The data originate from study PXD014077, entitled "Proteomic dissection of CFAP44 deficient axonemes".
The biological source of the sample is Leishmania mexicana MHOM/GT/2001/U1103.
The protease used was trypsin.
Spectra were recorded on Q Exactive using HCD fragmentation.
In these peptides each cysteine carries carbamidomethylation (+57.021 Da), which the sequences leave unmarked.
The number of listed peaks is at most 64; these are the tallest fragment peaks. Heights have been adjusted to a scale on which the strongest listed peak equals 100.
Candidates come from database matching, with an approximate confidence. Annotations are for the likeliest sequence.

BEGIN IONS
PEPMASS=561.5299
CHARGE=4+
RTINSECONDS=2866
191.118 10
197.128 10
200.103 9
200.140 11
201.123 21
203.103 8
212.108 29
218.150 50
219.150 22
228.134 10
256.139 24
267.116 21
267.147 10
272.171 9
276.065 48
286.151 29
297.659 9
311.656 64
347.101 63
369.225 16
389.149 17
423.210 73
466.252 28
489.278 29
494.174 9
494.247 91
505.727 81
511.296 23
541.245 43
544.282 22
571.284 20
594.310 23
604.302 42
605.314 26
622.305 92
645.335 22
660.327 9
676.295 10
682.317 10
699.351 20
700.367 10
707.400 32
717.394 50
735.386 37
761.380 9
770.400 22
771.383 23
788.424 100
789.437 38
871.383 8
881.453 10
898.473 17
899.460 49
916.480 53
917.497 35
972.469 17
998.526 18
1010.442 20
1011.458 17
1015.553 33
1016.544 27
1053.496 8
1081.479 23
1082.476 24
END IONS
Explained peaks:
mz,ion
200.103,internal AQ
200.140,y2-H2O
201.123,y2-NH3
203.103,b3-H2O++
212.108,b3++
218.150,y2
228.134,internal VQ
276.065,internal CD
286.151,b2
311.656,b5++
347.101,internal CDA
389.149,internal ICD
423.210,b3
466.252,a4
489.278,y4
494.174,internal CDAF
494.247,b4
505.727,b8++
541.245,b9++
594.310,a5
604.302,y5
622.305,b5
700.367,y6-NH3
717.394,y6
735.386,b6
788.424,y7
898.473,y8-H2O
899.460,y8-NH3
916.480,y8
998.526,y9-NH3
1010.442,b8
1015.553,y9
1081.479,b9
1082.476,b9 isotope
Leading candidate: REHAQICDAFVQALDRDAK, very strong
Formula: C94H151N31O31S; Explained intensity: 71%; From protein: Leucine rich repeat protein (LMXM_28_1990, E9B018); Measured neutral mass: 2242.090 Da; Stretches of unproven order: R1-E2, C7-D8, R16-D17, A18-K19